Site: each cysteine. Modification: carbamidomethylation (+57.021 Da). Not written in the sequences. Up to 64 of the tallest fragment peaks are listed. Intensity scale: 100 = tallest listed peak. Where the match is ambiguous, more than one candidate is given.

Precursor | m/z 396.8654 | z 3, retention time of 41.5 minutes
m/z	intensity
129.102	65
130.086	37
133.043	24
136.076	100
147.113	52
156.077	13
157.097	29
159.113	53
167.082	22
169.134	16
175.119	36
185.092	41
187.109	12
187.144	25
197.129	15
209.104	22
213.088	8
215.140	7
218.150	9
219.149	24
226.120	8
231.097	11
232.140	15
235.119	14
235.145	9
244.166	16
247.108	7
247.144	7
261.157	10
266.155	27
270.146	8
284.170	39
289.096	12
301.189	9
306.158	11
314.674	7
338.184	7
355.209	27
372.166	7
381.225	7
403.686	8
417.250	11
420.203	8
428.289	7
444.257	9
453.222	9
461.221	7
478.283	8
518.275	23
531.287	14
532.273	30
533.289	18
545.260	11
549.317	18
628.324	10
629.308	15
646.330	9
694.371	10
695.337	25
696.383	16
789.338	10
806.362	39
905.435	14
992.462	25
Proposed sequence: VPSVCQYAHK
Probability: 0.99
Molecular formula: C52H81N15O15S
Error: -1.1 ppm
Matched intensity: 47%
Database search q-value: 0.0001
Species: Bombyx mori
Stretches of unproven order: none
Peak labels: 147.113: y1, 284.170: y2, 355.209: y3, 518.275: y4, 646.330: y5, 806.362: y6, 403.686: y6^2, 453.222: y7^2, 992.462: y8, 545.260: y9^2, 197.129: b2, 905.435: b8, 129.102: y1-H2O, 130.086: y1-NH3, 338.184: y3-NH3, 629.308: y5-NH3, 789.338: y6-NH3, 266.155: b3-H2O, 169.134: a2, 372.166: int. YAH, 133.043: imm C(cam), 136.076: imm Y

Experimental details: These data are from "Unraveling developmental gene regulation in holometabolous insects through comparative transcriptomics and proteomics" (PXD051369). Biological source: Bombyx mori. Sample details: material: whole animal; time: egg, freshly laid (white); stage: egg. enzyme=trypsin. Instrument and fragmentation method: Orbitrap Exploris 480, HCD.